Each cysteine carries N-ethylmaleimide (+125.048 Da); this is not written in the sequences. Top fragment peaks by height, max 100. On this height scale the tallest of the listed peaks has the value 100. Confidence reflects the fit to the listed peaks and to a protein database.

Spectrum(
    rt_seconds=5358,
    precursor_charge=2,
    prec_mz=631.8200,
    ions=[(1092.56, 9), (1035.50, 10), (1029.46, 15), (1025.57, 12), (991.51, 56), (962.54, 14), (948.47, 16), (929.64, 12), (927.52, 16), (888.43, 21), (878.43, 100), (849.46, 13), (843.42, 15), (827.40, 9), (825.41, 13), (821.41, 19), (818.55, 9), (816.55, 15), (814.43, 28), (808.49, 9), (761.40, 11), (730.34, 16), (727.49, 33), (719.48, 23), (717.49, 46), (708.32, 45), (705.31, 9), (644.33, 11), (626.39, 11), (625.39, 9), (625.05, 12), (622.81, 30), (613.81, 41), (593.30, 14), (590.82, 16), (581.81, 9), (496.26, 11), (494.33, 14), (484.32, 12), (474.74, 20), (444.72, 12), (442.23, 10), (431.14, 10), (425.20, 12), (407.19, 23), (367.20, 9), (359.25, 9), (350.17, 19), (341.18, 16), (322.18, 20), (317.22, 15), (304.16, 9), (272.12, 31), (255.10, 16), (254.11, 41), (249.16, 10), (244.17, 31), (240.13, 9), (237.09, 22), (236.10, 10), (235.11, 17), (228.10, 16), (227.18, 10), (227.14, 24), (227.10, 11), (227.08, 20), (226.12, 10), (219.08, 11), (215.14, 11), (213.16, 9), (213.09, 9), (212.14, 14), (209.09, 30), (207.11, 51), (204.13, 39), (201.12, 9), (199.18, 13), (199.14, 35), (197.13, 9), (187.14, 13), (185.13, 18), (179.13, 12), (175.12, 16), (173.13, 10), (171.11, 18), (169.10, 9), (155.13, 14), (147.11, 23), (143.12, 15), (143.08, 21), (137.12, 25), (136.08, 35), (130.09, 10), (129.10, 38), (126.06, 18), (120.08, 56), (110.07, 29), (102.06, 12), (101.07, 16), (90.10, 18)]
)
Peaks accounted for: 147.11 (y1), 204.13 (y2), 317.22 (y3), 593.30 (y5), 708.32 (y6), 821.41 (y7), 878.43 (y8), 991.51 (y9), 496.26 (y9++), 1092.56 (y10), 272.12 (b2), 442.23 (b4), 129.10 (y1-H2O), 130.09 (y1-NH3), 644.33 (y6-CH4SO), 814.43 (y8-CH4SO), 254.11 (b2-H2O), 255.10 (b2-NH3), 367.20 (b3-H2O), 425.20 (b4-NH3), 143.08 (a1), 622.81 (prec-H2O++), 101.07 (Imm-Q), 102.06 (Imm-E)
Likeliest peptide: (ac)-QTLGLDM(ox)ELGK
Match probability: 85%
Modifications: acetylation on the N-terminus and oxidation on M7
Formula: C53H91N13O20S
Precursor error: +2.4 ppm
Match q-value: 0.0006
Neutral mass: 1261.625 Da
Stretches of unproven order: M7-E8

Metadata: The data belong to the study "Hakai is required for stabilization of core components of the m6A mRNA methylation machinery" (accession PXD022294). Species of origin: Drosophila melanogaster. Experimental condition: strain: S2R+; material: cells; silac mix: Hakai knockdown (heavy) vs lacZ control knockdown (light), forward. The enzyme used for digestion was trypsin. The peptide ions were fragmented by HCD; the mass spectrometer was Q Exactive Plus.